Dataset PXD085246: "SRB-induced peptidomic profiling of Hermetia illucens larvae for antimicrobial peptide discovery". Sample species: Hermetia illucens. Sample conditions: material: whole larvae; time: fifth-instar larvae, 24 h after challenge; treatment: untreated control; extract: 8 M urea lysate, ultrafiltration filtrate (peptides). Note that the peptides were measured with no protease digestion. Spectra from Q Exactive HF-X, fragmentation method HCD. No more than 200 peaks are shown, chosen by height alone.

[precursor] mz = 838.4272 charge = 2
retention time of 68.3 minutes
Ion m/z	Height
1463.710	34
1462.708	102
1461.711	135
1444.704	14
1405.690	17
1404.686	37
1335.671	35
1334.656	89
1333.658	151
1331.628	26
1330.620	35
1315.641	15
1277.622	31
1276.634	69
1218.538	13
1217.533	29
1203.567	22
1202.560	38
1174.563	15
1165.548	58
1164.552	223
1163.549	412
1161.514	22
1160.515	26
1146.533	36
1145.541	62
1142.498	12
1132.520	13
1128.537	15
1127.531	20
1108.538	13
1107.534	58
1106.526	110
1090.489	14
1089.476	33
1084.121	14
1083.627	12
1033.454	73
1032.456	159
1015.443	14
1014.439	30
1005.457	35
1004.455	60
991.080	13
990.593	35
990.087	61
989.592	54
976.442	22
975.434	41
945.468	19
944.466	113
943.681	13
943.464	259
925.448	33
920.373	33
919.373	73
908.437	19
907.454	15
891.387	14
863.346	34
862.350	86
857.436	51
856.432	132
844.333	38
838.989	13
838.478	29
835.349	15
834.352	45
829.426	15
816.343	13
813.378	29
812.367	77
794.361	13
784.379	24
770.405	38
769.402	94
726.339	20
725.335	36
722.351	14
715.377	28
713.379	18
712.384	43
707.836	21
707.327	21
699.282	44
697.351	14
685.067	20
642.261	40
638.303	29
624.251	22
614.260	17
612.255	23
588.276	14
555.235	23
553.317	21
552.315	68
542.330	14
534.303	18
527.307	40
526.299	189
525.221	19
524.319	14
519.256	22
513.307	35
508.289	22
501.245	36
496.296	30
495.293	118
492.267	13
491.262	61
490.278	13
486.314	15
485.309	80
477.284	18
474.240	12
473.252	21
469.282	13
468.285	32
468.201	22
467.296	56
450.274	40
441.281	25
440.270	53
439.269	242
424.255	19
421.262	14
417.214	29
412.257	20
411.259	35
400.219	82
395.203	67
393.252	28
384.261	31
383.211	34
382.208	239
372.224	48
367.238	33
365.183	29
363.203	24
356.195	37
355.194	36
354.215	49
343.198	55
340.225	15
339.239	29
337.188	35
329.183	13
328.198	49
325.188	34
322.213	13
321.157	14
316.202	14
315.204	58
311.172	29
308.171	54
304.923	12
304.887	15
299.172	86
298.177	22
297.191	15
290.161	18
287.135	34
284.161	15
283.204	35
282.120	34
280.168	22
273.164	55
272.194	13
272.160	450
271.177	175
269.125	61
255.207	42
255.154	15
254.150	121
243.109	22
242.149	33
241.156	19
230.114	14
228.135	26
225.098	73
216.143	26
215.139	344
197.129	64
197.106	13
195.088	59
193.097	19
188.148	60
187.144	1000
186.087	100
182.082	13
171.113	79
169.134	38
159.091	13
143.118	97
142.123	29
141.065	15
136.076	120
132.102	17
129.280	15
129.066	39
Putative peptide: TLGAGLGYSSGWSHGLI
Estimated confidence: 0.99
Mods: none; Molecular formula: C76H114N20O23; Intensity explained: 66%; Protein match: Uncharacterized protein (HERILL_LOCUS8684, A0A7R8URU7); Location: 558-574; Organism: Hermetia illucens; Precursor neutral mass: 1674.840 Da; Order not shown by the fragments: T1-L2, H14-L16
Fragment ions:
129.066  internal-GA
132.102  y1
136.076  Y immonium
143.118  internal-LG-CO
159.091  W immonium
171.113  internal-LG
186.087  internal-GAG
187.144  a2
188.148  a2 M+1
195.088  internal-HG
197.129  b2-H2O
215.139  b2
216.143  b2 M+1
225.098  internal-SH
228.135  internal-GLG
242.149  internal-LGA
254.150  b3-H2O
255.154  b3-H2O M+1
272.160  b3
273.164  b3 M+1
282.120  internal-SHG
299.172  internal-LGAG
308.171  internal-HGL
315.204  a4
325.188  b4-H2O
343.198  b4
372.224  a5
382.208  b5-H2O
383.211  b5-H2O M+1
395.203  internal-SHGL
400.219  b5
439.269  y4
440.270  y4 M+1
468.201  internal-GWSH
485.309  a6
486.314  a6 M+1
495.293  b6-H2O
496.296  b6-H2O M+1
508.289  y5-H2O
513.307  b6
526.299  y5
527.307  y5 M+1
552.315  b7-H2O
553.317  b7-H2O M+1
707.327  b15-H2O^2+
712.384  y6
715.377  b8-H2O
722.351  y15-H2O^2+
769.402  y7
770.405  y7 M+1
829.426  prec-H2O^2+
856.432  y8
857.436  y8 M+1
907.454  b10
925.448  y9-H2O
943.464  y9
944.466  y9 M+1
945.468  y9 M+2
1106.526  y10
1107.534  y10 M+1
1108.538  y10 M+2
1145.541  y11-H2O
1163.549  y11
1164.552  y11 M+1
1165.548  y11 M+2
1276.634  y12
1315.641  y13-H2O
1333.658  y13
1334.656  y13 M+1
1335.671  y13 M+2
1404.686  y14
1405.690  y14 M+1
1461.711  y15
1462.708  y15 M+1
1463.710  y15 M+2